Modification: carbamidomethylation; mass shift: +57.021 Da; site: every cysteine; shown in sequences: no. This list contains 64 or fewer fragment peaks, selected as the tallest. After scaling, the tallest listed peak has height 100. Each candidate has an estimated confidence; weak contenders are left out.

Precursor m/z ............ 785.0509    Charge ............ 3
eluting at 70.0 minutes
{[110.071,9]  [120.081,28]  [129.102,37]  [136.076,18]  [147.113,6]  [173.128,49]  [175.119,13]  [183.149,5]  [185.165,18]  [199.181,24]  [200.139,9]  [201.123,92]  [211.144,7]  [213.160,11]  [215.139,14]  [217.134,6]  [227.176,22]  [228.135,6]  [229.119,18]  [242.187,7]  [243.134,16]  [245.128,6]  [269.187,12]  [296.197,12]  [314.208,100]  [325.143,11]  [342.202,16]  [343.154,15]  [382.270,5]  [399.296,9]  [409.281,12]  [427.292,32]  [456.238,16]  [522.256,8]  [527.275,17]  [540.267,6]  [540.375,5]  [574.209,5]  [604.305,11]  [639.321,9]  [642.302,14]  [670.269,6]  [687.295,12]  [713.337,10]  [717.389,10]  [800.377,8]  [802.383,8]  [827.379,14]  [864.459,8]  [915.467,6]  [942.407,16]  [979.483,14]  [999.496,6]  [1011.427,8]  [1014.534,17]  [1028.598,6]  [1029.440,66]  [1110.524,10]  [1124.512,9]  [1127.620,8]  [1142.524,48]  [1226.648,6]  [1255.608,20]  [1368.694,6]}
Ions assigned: 175.119 y1 | 604.305 y5 | 717.389 y6 | 864.459 y7 | 979.483 y8 | 1110.524 y9 | 213.160 b2 | 999.496 b9 | 540.267 b10-NH3²⁺ | 185.165 a2 | 120.081 imm(F)
Call: VLDSKEPTEPFMDFINSEVR
Estimated confidence: very likely, 90%
Competing matches: none
Formula: C104H161N25O35S | Theoretical neutral mass: 2352.1308 Da | Error: +0.0 ppm | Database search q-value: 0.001 | Cleavage: one end was not made by the enzyme | Order not fixed by the main ion series: V1-L2, D3-E9, P10-F11, N16-V19

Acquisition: Protease for the digest: trypsin. Note that the data were acquired on Orbitrap Exploris 480 with HCD fragmentation.